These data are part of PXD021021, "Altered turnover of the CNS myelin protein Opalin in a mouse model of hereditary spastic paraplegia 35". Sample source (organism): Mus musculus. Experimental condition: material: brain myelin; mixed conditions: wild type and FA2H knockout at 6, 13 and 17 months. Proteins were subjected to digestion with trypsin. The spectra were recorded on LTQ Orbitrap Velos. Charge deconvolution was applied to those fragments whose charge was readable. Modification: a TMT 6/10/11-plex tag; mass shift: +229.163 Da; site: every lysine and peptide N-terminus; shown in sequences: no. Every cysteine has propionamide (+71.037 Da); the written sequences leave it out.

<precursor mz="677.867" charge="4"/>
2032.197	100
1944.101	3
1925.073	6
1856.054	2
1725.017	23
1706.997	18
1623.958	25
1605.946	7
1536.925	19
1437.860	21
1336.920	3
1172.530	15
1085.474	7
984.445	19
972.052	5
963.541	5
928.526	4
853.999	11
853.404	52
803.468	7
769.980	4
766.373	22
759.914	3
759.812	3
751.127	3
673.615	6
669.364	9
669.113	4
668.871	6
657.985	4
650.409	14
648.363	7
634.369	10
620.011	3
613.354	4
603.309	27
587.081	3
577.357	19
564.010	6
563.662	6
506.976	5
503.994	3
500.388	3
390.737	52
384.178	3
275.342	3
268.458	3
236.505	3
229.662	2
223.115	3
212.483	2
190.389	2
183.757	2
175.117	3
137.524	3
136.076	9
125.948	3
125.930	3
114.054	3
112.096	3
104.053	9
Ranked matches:
1. GRKEPGVPASVSTMSYGELER - probable, 90%
Monoisotopic mass: 2707.4369 Da | Matched intensity: 48% | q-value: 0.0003 | Source protein: Myosin-14 (Myh14, Q6URW6) | Protein positions: 220-240 | Protein's organism: Mus musculus | Neutral mass: 2707.439 Da | Residues whose order the peaks leave open: G1-S10, G17-E20
Assigned peaks:
  853.404 y7
  603.309 y5
  1623.958 b12
  1725.017 b13
  766.373 y6
  1437.860 b10
  984.445 y8
  1536.925 b11
  1706.997 b13-18
  1172.530 y10
  853.999 b13-18^2
  104.053 M immonium
  136.076 Y immonium
  648.363 b15^3
  1605.946 b12-18
  673.615 prec-17^4
  1925.073 b15-18
  928.526 b14^2
  175.117 y1
  1856.054 b14